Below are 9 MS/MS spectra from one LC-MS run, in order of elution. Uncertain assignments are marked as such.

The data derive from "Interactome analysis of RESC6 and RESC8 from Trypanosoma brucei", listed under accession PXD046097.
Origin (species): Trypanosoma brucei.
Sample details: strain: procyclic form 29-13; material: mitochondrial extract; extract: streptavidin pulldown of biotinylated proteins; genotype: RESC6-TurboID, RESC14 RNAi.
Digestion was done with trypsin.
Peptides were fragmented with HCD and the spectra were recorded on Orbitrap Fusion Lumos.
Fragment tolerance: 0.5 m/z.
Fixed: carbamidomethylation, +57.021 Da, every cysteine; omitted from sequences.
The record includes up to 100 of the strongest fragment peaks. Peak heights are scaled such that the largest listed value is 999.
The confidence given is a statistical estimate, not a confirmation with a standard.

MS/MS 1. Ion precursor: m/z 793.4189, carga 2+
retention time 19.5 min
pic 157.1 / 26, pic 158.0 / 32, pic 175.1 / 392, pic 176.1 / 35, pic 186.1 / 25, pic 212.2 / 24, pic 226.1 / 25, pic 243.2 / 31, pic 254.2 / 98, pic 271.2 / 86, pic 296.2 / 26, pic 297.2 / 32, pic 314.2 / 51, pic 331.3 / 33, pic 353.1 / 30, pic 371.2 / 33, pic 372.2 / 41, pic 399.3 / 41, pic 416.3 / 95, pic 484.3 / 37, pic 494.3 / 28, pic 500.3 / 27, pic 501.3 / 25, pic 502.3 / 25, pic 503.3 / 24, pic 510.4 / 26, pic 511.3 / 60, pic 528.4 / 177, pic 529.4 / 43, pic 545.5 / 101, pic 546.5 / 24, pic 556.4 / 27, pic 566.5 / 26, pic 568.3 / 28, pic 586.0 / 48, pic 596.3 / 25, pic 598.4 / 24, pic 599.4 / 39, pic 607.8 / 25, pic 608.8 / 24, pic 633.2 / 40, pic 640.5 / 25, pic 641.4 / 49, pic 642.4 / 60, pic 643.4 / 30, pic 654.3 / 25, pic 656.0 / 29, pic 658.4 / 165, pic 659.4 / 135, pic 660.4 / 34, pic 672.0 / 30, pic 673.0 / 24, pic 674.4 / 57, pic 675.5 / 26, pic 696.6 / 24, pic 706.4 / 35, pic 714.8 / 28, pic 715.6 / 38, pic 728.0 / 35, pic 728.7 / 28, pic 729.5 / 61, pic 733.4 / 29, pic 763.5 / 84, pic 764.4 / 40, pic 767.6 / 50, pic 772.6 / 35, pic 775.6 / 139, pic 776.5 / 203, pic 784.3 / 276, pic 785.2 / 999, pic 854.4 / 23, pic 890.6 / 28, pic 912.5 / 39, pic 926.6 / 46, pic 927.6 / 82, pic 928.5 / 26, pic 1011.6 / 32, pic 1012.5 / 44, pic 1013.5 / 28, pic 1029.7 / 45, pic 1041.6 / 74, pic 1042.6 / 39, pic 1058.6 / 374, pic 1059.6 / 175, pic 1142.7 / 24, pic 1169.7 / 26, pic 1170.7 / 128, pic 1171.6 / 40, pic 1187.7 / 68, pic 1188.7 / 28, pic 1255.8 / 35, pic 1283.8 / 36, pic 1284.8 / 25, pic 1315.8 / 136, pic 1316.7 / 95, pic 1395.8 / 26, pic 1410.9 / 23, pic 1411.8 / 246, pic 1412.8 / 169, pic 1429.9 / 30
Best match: MDPALQQQIRTER
Certainty: possible, 60%
Measured neutral mass: 1584.823 Da
Explained peaks:
157.1 → y1-H2O
175.1 → y1
500.3 → a5
510.4 → b5-H2O
528.4 → b5
529.4 → b5 isotope
674.4 → y5
675.5 → y5 isotope
1041.6 → y8-NH3
1042.6 → y8-NH3 isotope
1058.6 → y8
1059.6 → y8 isotope
1411.8 → b12
1412.8 → b12 isotope

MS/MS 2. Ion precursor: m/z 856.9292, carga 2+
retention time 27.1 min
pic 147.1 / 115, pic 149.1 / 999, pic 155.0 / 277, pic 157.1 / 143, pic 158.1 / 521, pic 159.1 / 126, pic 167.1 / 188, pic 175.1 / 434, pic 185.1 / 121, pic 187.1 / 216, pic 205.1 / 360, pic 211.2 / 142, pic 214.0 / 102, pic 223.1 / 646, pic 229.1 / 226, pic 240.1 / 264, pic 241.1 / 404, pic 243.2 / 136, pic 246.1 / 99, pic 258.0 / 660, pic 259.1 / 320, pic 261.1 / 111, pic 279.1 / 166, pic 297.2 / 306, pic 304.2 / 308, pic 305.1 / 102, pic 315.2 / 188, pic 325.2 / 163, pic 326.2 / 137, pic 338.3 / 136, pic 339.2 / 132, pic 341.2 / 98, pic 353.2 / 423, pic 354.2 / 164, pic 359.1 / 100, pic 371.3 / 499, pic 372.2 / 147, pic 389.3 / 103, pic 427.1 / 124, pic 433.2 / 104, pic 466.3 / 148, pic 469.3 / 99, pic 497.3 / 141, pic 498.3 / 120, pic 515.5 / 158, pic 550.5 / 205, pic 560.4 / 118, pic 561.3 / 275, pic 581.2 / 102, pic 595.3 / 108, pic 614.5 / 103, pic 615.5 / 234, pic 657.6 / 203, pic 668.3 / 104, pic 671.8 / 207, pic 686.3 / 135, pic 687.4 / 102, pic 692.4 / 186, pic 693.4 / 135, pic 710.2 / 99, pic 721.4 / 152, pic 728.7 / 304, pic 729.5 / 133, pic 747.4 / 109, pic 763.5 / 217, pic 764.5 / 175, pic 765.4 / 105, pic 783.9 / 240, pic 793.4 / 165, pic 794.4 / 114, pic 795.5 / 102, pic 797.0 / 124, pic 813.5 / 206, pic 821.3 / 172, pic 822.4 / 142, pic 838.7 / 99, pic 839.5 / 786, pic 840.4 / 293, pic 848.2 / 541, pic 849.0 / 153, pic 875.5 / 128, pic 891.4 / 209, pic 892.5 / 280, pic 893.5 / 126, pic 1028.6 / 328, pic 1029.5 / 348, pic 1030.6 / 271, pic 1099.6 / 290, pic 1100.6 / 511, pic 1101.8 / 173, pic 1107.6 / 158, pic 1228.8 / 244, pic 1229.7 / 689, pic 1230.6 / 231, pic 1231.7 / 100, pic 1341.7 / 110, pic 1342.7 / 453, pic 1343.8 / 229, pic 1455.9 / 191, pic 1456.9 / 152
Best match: EQLIEAHQ(deam)AMKEER
Certainty: likely, 65%
Other candidates: EQLIEAHQAMKEER isolated at M+1, unlikely, 10%
Measured neutral mass: 1711.844 Da
Explained peaks for the first candidate:
175.1 → y1
240.1 → b2-H2O
241.1 → b2-NH3
258.0 → b2
304.2 → y2
353.2 → b3-H2O
371.3 → b3
372.2 → b3 isotope
433.2 → y3
466.3 → b4-H2O
561.3 → y4
595.3 → b5-H2O
615.5 → y10++
692.4 → y5
728.7 → y12++
763.5 → y6
848.2 → parent-H2O++
875.5 → y7-NH3
892.5 → y7
893.5 → y7 isotope
1029.5 → y8
1030.6 → y8 isotope
1100.6 → y9
1101.8 → y9 isotope
1229.7 → y10
1230.6 → y10 isotope
1342.7 → y11
1343.8 → y11 isotope
1455.9 → y12
1456.9 → y12 isotope

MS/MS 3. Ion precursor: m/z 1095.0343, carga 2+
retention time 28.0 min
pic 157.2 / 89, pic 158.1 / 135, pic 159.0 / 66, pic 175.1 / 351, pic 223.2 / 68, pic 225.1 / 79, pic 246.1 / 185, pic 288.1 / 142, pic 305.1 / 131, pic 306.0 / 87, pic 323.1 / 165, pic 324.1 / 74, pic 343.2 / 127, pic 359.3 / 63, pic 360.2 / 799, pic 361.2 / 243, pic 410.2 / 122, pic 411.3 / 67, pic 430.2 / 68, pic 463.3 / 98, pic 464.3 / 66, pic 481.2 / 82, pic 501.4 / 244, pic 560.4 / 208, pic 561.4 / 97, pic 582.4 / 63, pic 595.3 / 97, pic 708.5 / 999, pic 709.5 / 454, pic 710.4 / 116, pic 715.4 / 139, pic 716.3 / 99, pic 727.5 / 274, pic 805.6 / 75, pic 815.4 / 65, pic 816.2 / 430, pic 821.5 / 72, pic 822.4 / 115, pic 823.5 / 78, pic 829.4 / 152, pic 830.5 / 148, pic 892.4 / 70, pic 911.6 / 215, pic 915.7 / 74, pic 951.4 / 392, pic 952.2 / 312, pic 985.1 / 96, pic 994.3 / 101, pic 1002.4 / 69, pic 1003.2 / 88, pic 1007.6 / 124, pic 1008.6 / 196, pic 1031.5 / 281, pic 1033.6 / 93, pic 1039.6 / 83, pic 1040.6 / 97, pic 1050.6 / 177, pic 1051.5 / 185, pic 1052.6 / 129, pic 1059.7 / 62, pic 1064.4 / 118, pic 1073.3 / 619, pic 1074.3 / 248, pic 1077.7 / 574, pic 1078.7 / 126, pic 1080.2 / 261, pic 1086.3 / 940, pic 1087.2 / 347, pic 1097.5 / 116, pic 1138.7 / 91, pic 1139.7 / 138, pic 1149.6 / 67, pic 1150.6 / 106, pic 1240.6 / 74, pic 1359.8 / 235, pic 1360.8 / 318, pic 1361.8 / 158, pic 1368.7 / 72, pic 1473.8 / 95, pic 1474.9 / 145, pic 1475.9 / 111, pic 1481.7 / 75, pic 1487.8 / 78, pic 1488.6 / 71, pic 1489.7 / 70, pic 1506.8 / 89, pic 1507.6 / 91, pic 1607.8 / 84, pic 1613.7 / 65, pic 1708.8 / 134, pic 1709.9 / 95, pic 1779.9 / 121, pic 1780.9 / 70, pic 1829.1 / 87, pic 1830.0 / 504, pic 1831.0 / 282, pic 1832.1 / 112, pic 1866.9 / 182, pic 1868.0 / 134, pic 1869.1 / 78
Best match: SAEAAERN(deam)PIVTQTSTGDNAR
Certainty: probable, 90%
Calculated mass: 2188.0356 Da; Mass error: +8.4 ppm; Explained intensity: 38%; Cleavages seen: 15 of 20; Measured neutral mass: 2188.054 Da; Residues whose order the peaks leave open: A2-E3, P9-I10, T14-T16, G17-D18
Explained peaks:
157.2 → y1-H2O
158.1 → y1-NH3
175.1 → y1
246.1 → y2
288.1 → b3
343.2 → y3-NH3
359.3 → b4
360.2 → y3
361.2 → y3 isotope
430.2 → b5
715.4 → b7
816.2 → y15++
821.5 → y8
829.4 → b16++
951.4 → y18++
1040.6 → b10
1050.6 → y10
1051.5 → y20++
1086.3 → parent-H2O++
1139.7 → b11
1149.6 → y11
1240.6 → b12
1359.8 → y13
1368.7 → b13
1474.9 → y14
1475.9 → y14 isotope
1613.7 → y15-NH3
1830.0 → b18
1831.0 → y17
1832.1 → y17 isotope

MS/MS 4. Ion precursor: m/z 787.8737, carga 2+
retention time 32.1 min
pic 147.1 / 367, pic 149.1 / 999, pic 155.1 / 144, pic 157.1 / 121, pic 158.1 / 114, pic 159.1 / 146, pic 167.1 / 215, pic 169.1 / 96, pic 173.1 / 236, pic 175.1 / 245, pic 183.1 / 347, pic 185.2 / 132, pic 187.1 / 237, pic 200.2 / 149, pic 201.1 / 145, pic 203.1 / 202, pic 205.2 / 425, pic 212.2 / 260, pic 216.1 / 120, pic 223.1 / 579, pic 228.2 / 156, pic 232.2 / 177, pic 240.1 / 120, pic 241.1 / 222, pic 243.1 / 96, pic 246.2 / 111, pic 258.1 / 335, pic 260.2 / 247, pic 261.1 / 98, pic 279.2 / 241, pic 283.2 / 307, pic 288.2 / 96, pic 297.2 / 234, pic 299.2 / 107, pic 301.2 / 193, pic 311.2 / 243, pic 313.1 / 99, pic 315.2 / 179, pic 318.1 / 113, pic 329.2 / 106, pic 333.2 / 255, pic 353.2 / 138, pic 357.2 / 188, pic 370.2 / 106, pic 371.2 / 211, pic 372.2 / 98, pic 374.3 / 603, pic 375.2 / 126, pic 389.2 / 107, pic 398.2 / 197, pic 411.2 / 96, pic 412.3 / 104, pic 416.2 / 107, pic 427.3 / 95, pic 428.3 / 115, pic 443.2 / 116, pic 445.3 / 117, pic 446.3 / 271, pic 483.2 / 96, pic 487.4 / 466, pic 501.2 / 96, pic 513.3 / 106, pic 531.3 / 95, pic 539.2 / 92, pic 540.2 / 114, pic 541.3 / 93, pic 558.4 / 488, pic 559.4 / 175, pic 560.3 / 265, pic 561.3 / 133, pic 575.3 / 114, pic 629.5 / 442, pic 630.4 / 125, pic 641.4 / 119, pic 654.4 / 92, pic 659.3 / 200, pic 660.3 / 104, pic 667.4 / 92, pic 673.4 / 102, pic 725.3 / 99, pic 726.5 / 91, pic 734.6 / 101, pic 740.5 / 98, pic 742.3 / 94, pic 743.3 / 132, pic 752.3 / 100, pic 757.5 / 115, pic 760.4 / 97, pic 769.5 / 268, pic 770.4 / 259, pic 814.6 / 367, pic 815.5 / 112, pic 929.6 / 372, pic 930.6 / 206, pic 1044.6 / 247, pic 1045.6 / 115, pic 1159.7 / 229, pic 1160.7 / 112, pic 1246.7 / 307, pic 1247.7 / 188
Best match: EAGASDDN(deam)GQAAINIK
Certainty: probable, 90%
Calculated mass: 1573.7220 Da; Mass error: +6.9 ppm; Explained intensity: 41%; Cleavages seen: 13 of 15; Measured neutral mass: 1573.733 Da; Residues whose order the peaks leave open: E1-G3
Explained peaks:
147.1 → y1
173.1 → a2
183.1 → b2-H2O
240.1 → b3-H2O
258.1 → b3
260.2 → y2
301.2 → a4
311.2 → b4-H2O
329.2 → b4
374.3 → y3
375.2 → y3 isotope
398.2 → b5-H2O
416.2 → b5
487.4 → y4
531.3 → b6
558.4 → y5
559.4 → y5 isotope
629.5 → y6
630.4 → y6 isotope
659.3 → y13++
740.5 → y7-NH3
743.3 → b8-H2O
757.5 → y7
814.6 → y8
815.5 → y8 isotope
929.6 → y9
930.6 → y9 isotope
1044.6 → y10
1045.6 → y10 isotope
1159.7 → y11
1160.7 → y11 isotope
1246.7 → y12
1247.7 → y12 isotope

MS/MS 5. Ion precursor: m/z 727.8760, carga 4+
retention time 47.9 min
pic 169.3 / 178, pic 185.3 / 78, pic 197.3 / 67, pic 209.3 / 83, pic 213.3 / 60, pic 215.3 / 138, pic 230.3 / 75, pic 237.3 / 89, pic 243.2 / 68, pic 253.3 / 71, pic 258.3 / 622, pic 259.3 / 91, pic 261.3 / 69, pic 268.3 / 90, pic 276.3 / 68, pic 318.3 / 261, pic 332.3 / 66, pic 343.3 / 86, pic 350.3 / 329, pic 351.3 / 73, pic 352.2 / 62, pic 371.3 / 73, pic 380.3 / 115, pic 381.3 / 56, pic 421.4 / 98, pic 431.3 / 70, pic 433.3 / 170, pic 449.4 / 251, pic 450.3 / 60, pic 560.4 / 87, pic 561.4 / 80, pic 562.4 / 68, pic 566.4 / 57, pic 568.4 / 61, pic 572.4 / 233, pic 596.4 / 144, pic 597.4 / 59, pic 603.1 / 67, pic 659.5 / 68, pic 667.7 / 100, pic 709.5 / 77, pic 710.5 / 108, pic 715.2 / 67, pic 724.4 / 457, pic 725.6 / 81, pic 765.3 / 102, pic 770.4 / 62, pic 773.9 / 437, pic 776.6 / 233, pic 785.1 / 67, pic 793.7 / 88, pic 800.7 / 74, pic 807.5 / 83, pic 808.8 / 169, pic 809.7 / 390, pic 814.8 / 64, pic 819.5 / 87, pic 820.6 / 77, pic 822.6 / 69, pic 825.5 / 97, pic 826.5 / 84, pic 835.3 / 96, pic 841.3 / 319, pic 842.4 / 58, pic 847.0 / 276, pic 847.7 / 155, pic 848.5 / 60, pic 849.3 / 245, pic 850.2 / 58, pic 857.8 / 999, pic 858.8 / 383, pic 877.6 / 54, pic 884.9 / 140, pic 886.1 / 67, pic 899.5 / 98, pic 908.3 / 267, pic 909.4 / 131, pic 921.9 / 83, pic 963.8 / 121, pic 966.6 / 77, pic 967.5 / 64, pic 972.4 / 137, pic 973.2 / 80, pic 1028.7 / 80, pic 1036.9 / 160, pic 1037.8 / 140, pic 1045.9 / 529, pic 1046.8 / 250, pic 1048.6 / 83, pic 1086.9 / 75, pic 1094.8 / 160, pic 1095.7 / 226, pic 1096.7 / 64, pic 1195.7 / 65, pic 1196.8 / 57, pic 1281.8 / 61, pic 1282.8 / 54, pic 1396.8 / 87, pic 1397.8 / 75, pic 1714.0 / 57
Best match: unidentified
Measured neutral mass: 2907.475 Da

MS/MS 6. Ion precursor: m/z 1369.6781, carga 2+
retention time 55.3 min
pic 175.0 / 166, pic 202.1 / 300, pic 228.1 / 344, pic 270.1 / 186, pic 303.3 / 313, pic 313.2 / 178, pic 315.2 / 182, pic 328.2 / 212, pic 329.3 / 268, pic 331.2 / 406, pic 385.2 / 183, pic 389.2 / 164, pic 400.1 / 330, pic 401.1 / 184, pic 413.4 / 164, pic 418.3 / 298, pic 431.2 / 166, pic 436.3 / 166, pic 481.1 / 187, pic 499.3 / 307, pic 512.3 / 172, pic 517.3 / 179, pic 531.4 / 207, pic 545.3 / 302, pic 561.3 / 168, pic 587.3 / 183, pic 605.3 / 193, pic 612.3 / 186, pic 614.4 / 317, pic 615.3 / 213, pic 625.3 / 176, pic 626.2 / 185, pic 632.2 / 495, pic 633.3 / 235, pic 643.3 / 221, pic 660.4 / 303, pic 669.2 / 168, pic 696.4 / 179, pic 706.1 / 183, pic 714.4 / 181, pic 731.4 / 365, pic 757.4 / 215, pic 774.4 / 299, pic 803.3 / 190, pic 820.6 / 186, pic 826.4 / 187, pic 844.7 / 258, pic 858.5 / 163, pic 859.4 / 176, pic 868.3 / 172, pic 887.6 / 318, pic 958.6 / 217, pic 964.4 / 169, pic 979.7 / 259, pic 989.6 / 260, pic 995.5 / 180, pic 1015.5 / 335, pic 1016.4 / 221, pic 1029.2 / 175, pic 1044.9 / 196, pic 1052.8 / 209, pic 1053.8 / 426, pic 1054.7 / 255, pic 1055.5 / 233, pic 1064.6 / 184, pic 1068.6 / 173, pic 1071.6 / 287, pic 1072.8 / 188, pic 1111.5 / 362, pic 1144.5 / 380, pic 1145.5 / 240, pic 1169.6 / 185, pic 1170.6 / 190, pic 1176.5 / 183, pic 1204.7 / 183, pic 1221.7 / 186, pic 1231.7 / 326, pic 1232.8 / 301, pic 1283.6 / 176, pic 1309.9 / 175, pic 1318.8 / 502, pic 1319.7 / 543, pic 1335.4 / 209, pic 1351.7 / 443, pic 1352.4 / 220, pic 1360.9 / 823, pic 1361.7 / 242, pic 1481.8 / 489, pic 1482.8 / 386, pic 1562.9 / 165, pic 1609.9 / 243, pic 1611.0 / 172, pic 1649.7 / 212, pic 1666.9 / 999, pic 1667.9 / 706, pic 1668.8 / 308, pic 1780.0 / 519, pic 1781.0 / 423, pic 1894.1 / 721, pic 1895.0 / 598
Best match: SNESVDVLNLGQYSSEQLNEVERK isolated at M+1
Certainty: probable, 90%
Calculated mass: 2736.3202 Da; Explained intensity: 53%; Cleavages seen: 20 of 23; Measured neutral mass: 2737.342 Da (M+1 peak); Residues whose order the peaks leave open: S1-N2, V21-E22, R23-K24
Explained peaks:
202.1 → b2
303.3 → y2
313.2 → b3-H2O
331.2 → b3
400.1 → b4-H2O
418.3 → b4
499.3 → b5-H2O
517.3 → b5
531.4 → y4
614.4 → b6-H2O
632.2 → b6
633.3 → b6 isotope
643.3 → y5-NH3
660.4 → y5
714.4 → b7-NH3
731.4 → b7
757.4 → y6-NH3
774.4 → y6
826.4 → b8-H2O
887.6 → y7
958.6 → b9
1015.5 → y8
1016.4 → y8 isotope
1053.8 → y18++
1071.6 → b10
1111.5 → b11-NH3 or y19++
1144.5 → y9
1145.5 → y9 isotope
1231.7 → y10
1232.8 → y10 isotope
1318.8 → y11
1481.8 → y12
1482.8 → y12 isotope
1609.9 → y13
1611.0 → y13 isotope
1666.9 → y14
1667.9 → y14 isotope
1780.0 → y15
1781.0 → y15 isotope
1894.1 → y16
1895.0 → y16 isotope

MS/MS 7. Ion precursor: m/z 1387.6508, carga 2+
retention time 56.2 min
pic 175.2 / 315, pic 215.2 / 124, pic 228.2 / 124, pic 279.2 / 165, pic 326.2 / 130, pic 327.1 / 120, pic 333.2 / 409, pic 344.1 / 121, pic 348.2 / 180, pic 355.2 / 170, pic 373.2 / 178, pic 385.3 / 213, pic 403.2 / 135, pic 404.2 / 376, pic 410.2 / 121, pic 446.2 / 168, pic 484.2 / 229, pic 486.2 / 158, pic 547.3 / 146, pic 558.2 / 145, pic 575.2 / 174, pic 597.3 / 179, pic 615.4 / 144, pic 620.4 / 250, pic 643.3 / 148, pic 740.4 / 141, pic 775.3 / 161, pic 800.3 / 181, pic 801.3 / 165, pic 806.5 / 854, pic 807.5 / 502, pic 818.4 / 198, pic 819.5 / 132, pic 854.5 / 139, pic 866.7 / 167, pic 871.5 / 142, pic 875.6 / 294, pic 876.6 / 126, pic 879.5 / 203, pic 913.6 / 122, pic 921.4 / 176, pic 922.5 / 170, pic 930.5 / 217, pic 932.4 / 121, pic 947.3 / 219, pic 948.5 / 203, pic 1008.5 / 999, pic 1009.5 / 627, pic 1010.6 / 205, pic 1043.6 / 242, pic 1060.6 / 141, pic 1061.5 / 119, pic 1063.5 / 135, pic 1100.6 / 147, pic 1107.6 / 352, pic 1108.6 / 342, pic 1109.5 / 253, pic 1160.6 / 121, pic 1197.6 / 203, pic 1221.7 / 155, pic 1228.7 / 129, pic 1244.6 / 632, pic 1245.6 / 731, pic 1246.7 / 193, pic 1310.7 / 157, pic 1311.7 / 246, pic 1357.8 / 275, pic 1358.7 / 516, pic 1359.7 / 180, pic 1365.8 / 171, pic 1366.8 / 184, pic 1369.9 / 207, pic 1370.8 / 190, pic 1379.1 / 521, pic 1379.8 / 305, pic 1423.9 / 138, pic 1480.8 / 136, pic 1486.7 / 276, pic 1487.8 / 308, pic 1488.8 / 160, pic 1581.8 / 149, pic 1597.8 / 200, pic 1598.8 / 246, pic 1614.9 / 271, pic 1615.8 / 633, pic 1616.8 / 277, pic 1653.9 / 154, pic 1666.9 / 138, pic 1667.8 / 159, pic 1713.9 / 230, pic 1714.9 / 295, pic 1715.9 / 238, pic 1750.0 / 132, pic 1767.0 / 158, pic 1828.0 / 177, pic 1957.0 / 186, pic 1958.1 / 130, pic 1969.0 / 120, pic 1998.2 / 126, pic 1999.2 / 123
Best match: TACLENEELVQ(deam)ELHVSDWSETQR
Certainty: possible, 60%
Other candidates: TACLEN(deam)EELVQELHVSDWSETQR, unlikely, 5%
These differ only in where the modification sits.
Measured neutral mass: 2773.287 Da
Explained peaks for the first candidate:
175.2 → y1
333.2 → b3
404.2 → y3
446.2 → b4
547.3 → a5
575.2 → b5
620.4 → y5
800.3 → b7-H2O
806.5 → y6
807.5 → y6 isotope
818.4 → b7
819.5 → b7 isotope
921.4 → y7
930.5 → b8-NH3
947.3 → b8
1008.5 → y8
1009.5 → y8 isotope
1043.6 → b9-NH3 or y17++
1060.6 → b9
1061.5 → b9 isotope
1100.6 → y18++
1107.6 → y9
1221.7 → y20++
1244.6 → y10
1357.8 → y11
1379.1 → parent-H2O++
1486.7 → y12
1487.8 → y12 isotope
1597.8 → y13-H2O
1598.8 → y13-NH3
1615.8 → y13
1616.8 → y13 isotope
1667.8 → b14
1714.9 → y14
1715.9 → y14 isotope
1767.0 → b15
1828.0 → y15
1957.0 → y16
1958.1 → y16 isotope
1969.0 → b17

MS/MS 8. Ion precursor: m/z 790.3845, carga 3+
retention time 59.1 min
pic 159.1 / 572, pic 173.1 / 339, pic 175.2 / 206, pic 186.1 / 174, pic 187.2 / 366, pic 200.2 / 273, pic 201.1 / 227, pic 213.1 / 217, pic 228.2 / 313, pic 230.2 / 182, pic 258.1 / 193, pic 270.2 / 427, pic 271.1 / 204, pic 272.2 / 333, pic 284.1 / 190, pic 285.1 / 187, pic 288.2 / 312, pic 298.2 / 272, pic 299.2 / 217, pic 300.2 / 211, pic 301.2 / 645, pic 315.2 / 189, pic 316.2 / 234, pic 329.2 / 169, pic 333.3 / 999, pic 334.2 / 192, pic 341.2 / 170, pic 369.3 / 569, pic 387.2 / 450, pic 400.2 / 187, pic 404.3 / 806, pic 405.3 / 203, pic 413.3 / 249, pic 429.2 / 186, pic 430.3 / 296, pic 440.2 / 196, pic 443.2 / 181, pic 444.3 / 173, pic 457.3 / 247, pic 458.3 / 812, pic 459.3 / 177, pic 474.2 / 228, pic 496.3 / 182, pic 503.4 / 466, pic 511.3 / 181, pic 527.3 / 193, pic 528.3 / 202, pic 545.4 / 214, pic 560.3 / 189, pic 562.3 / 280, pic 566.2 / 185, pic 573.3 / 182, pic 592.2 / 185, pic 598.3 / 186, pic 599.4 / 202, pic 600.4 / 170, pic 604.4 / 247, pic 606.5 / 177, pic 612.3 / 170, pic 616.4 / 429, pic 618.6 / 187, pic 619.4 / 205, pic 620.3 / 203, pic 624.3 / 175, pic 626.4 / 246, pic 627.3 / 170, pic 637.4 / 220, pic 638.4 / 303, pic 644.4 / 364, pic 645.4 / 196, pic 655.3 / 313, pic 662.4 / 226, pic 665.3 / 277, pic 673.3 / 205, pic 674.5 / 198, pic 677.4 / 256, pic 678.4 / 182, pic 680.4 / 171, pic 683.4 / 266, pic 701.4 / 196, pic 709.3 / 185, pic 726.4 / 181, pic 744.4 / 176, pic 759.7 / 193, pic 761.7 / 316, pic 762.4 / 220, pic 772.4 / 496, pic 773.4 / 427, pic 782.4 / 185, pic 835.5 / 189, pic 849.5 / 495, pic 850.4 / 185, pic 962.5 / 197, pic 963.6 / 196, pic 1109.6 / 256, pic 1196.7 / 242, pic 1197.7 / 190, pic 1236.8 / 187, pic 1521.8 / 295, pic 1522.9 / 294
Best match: TAQVGQ(deam)DFPDLSFLGDDTGTRK
Certainty: likely, 65%
Other candidates: TAQVGQDFPDLSFLGDDTGTRK isolated at M+1, unlikely, 20%
Either deamidation, or the instrument picked a heavier isotope.
Measured neutral mass: 2368.132 Da
Explained peaks for the first candidate:
173.1 → b2
284.1 → b3-NH3
301.2 → b3
387.2 → y3-NH3
400.2 → b4
404.3 → y3
405.3 → y3 isotope
429.2 → a5
440.2 → b5-NH3
457.3 → b5
562.3 → y5
638.4 → y17+++
655.3 → y12++
673.3 → a7
677.4 → y6
701.4 → b7
761.7 → y14++
849.5 → y8
850.4 → y8 isotope
962.5 → y9
1109.6 → y10
1196.7 → y11
1197.7 → y11 isotope
1521.8 → y14
1522.9 → y14 isotope

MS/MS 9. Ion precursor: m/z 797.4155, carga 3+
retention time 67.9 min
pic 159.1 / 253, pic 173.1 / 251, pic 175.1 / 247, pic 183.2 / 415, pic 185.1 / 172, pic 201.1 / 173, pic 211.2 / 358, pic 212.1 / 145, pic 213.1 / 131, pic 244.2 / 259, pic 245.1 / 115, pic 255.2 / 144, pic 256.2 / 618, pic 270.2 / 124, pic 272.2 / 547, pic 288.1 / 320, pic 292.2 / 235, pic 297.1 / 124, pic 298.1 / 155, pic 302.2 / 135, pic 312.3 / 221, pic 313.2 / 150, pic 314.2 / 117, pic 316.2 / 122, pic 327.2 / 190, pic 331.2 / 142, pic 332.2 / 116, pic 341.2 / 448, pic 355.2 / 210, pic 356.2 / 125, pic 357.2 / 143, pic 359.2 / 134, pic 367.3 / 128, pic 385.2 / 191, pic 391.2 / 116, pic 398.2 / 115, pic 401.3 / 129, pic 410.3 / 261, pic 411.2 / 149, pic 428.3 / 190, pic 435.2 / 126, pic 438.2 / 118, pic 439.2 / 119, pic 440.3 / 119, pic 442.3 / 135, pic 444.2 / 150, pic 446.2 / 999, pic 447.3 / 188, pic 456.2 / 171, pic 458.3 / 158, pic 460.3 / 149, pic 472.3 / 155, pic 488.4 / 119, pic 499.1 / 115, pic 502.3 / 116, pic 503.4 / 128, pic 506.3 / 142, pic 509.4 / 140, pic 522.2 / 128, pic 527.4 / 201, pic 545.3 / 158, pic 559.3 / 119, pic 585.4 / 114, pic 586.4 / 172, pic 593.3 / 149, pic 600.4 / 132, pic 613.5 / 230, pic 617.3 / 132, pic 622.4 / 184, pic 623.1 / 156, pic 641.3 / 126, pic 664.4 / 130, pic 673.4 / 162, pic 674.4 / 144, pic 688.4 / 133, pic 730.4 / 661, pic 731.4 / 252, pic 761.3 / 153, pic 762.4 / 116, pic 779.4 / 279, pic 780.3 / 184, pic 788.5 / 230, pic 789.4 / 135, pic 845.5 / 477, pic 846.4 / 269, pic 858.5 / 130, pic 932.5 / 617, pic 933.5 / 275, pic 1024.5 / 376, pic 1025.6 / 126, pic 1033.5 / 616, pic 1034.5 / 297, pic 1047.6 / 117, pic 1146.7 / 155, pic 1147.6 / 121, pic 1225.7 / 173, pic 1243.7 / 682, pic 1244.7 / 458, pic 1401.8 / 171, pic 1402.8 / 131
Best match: AALVTAFDSISAPLTSN(deam)GSNSIPR
Certainty: confident, 98%
Calculated mass: 2389.2125 Da; Mass error: +5.1 ppm; Explained intensity: 40%; Cleavages seen: 17 of 23; Measured neutral mass: 2389.225 Da; Residues whose order the peaks leave open: A1-L3, F7-I10, S11-A12
Explained peaks:
175.1 → y1
255.2 → y2-NH3
256.2 → b3
272.2 → y2
355.2 → b4
367.3 → y3-H2O
385.2 → y3
428.3 → a5
456.2 → b5
472.3 → y4
509.4 → b6-H2O
527.4 → b6
586.4 → y5
622.4 → y12++
623.1 → b13++
673.4 → y6
730.4 → y7
731.4 → y7 isotope
845.5 → y8
846.4 → y8 isotope
932.5 → y9
933.5 → y9 isotope
1033.5 → y10
1034.5 → y10 isotope
1146.7 → y11
1243.7 → y12
1244.7 → y12 isotope
1401.8 → y14
1402.8 → y14 isotope